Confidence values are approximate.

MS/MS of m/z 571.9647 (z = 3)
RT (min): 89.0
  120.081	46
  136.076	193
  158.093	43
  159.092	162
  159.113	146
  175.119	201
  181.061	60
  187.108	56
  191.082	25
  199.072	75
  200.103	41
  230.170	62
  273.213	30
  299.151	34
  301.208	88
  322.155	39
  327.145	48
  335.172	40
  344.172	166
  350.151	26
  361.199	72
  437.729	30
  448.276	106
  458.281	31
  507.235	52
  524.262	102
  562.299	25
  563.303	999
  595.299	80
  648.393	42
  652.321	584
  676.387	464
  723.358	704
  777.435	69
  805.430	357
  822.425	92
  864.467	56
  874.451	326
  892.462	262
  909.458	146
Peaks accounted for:
  175.119 y1
  361.199 y2
  524.262 y3
  595.299 y4
  652.321 y5
  723.358 y6
  822.425 y7
  909.458 y8
  301.208 b1
  448.276 b2
  563.303 b3
  676.387 b4
  805.430 b5
  892.462 b6
  158.093 y1-NH3
  344.172 y2-NH3
  507.235 y3-NH3
  874.451 b6-H2O
  273.213 a1
  648.393 a4
  777.435 a5
  864.467 a6
  159.113 int SV-CO
  187.108 int SV
  200.103 int AGA
  322.155 int YW-CO
  350.151 int YW
  120.081 imm(F)
  136.076 imm(Y)
  159.092 imm(W)
  230.170 tag ion
Peptide call: (tmt)-AFDLESVAGAYWR (0.99)
Modified residues: a TMT 6/10/11-plex tag on the N-terminus | Molecular formula: C77[13C]4H117N18[15N]O22 | Precursor mass error: -0.1 ppm | Explained intensity: 94% | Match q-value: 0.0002 | Observed mass: 1712.872 Da

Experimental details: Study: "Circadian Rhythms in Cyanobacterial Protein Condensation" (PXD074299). Sample species: Synechococcus elongatus PCC 7942 = FACHB-805. Pellet and supernatant proteins chloroform-methanol extracted, trypsin digested, TMT labelled and fractionated; nano C18 Reprosil column, 180 min ACN gradient, Orbitrap Fusion Lumos DDA top20 HCD. Sample details: strain: PCC 7942; time: dawn; extract: soluble supernatant fraction. Proteolysis: trypsin. How were the spectra acquired? On Orbitrap Fusion Lumos, using HCD.